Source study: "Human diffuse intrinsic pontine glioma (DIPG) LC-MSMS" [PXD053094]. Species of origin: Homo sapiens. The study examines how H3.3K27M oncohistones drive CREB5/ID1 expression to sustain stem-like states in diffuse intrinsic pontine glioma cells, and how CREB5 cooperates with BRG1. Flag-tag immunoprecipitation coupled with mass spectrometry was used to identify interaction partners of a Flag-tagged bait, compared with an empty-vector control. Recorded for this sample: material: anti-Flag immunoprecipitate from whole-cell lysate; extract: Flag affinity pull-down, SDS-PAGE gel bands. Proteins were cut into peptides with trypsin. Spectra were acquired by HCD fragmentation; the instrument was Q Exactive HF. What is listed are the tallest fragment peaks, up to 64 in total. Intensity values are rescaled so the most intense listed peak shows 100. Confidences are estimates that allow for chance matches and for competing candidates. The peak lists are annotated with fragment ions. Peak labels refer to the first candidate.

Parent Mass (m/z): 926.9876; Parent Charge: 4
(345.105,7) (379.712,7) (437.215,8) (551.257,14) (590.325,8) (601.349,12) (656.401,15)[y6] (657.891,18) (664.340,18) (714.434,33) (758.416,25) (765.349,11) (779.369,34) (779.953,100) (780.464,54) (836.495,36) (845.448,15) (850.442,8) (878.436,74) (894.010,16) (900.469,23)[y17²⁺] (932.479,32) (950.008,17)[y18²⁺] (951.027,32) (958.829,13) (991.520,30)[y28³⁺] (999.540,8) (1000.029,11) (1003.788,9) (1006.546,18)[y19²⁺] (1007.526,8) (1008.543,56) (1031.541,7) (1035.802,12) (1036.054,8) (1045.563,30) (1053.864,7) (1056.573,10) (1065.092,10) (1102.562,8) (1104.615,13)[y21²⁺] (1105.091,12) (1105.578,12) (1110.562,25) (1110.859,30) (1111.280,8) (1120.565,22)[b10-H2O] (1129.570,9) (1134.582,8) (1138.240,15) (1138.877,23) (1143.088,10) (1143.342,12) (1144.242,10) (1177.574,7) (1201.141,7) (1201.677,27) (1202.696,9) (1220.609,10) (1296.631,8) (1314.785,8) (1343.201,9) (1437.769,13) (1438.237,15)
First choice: ELLTEFGYKGEETPVIVGSALC[Propionamide]ALEGRDPELGLK
Est. probability: 0.35
Next best: none of these [0.65]
Precursor neutral mass: 3703.921 Da